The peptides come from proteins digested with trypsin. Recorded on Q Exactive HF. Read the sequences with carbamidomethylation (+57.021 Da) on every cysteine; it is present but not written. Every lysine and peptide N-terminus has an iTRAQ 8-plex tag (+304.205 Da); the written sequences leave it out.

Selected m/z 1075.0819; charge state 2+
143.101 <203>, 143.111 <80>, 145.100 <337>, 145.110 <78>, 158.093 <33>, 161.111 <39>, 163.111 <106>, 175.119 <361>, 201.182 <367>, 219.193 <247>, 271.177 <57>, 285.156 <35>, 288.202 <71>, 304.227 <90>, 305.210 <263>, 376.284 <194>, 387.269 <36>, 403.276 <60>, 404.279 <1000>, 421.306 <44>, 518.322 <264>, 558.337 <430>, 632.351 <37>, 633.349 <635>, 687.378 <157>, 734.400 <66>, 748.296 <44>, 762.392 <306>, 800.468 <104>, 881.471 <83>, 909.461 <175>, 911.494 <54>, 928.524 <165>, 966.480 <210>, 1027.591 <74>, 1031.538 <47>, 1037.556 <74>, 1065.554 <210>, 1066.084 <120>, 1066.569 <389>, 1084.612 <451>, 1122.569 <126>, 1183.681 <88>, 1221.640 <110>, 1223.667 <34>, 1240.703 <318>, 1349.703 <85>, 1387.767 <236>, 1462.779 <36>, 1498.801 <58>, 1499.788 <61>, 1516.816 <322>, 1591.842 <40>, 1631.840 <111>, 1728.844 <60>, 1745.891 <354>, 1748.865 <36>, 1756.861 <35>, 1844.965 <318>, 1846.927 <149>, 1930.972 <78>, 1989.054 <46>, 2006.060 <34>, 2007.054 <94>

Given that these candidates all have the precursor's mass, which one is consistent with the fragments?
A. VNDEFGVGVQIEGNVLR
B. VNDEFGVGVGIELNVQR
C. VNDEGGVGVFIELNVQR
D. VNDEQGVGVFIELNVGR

(A)

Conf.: 99%
Peak identities:
158.09 y1-NH3
175.12 y1
271.18 y2-NH3
285.16 GVQ internal
288.20 y2
305.21 tag ion
376.28 a1
387.27 y3
404.28 b1
518.32 b2
558.34 y5
633.35 b3
687.38 y6
734.40 a4
762.39 b4
800.47 y7
881.47 a5
909.46 b5
911.49 y8-NH3
928.52 y8
966.48 b6
1027.59 y9
1037.56 a7
1065.55 b7
1066.08 parent-H2O^2
1066.57 parent-NH3^2
1084.61 y10
1122.57 b8
1183.68 y11
1221.64 b9
1223.67 y12-NH3
1240.70 y12
1349.70 b10
1387.77 y13
1462.78 b11
1498.80 y14-H2O
1499.79 y14-NH3
1516.82 y14
1591.84 b12
1631.84 y15
1728.84 y16-NH3
1745.89 y16